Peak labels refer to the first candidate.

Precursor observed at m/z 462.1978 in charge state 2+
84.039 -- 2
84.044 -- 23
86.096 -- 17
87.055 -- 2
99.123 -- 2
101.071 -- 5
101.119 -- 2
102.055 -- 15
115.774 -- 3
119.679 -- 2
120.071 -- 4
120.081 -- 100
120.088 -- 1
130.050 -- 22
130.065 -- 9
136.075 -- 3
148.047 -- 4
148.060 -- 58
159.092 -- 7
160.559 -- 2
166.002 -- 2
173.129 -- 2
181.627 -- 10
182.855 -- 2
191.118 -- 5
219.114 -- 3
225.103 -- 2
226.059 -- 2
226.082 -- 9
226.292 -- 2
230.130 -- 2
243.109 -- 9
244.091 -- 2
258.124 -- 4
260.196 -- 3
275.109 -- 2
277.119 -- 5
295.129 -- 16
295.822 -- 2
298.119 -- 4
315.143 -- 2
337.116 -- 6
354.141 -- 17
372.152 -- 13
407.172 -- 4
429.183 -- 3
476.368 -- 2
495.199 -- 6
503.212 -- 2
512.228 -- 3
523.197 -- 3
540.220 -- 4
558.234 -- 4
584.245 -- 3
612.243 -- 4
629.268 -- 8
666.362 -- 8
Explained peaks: y1 +E 148.060 | y2 +F 295.129 | b2 +EN 244.091 | b3 +Q 372.152 | b4 +W 558.234 | b5 +A 629.268 | y1-18 130.050 | y2-18 277.119 | b2-18 226.082 | b3-18 354.141 | b4-18 540.220 | b5-17 612.243 | a1 102.055 | internal-AF-28 191.118 | internal-AF 219.114 | internal-WA-28 230.130 | internal-NQ 243.109 | internal-WA 258.124 | internal-QW 315.143 | imm(E-18) 84.044 | imm(N) 87.055 | imm(Q) 101.071 | imm(F) 120.081 | imm(W) 159.092
Assignment: ENQWAFE
Assignment confidence: almost certain, 99%
Runners-up: none
Modified residues: none
Formula: C42H54N10O14
Mass error: -1.1 ppm
Cleavages seen: 5 of 6
Precursor neutral mass: 922.381 Da
Stretches of unproven order: E1-N2

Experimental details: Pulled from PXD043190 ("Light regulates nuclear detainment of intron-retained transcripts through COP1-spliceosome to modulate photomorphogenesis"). Sample origin: Arabidopsis thaliana. Experimental condition: genotype: DCS1 overexpression (YFP tag); treatment: immunoprecipitation bait DCS1 (YFP tag). Enzyme used for proteolysis: trypsin. Fragmentation was carried out by HCD, with Orbitrap Fusion as the instrument.